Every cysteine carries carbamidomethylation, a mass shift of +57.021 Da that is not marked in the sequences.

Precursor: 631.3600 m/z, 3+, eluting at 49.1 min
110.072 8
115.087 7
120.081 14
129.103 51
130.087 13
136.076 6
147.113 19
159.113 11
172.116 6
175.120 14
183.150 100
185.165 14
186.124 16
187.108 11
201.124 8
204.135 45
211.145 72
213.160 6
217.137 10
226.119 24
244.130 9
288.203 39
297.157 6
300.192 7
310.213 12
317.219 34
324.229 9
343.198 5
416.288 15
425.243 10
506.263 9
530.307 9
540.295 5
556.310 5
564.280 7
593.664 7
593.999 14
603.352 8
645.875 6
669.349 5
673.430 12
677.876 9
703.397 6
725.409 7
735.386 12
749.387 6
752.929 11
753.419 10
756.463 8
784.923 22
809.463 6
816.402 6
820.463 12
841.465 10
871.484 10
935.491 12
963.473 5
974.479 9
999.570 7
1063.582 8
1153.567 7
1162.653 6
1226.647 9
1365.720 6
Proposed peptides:
  LPIVDKYKDM[Oxidation]GTVVLGK | 99%
Modifications: oxidation on M10 | Molecular formula: C86H146N20O25S | Calculated mass: 1891.0489 Da | Mass error: +4.9 ppm | Backbone bonds with an ion: 14 of 16 | Observed mass: 1891.058 Da
Ion assignments:
  147.113 y1 +K
  204.135 y2 +G
  317.219 y3 +L
  159.113 y3(2+)
  416.288 y4 +V
  673.430 y7 +GTV
  820.463 y8 +M[Oxidation]
  935.491 y9 +D
  1063.582 y10 +K
  1226.647 y11 +Y
  677.876 y12(2+) +K
  735.386 y13(2+) +D
  784.923 y14(2+) +V
  841.465 y15(2+) +I
  593.664 y16(3+) +P
  211.145 b2 +LP
  324.229 b3 +I
  129.103 y1-H2O
  130.087 y1-NH3
  186.124 y2-H2O
  187.108 y2-NH3
  300.192 y3-NH3
  756.463 y8-CH4SO
  871.484 y9-CH4SO
  1162.653 y11-CH4SO
  645.875 y12-CH4SO(2+)
  752.929 y14-CH4SO(2+)
  809.463 y15-CH4SO(2+)
  183.150 a2
  185.165 int. IV-CO
  201.124 int. TV
  213.160 int. IV
  244.130 int. DK
  310.213 int. PIV
  343.198 int. VDK
  425.243 int. PIVD
  506.263 int. VDKY
  136.076 imm. Y
  593.999 y16(3+)+i

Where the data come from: The sample was taken from Homo sapiens. The digest was prepared with trypsin. These are HCD spectra.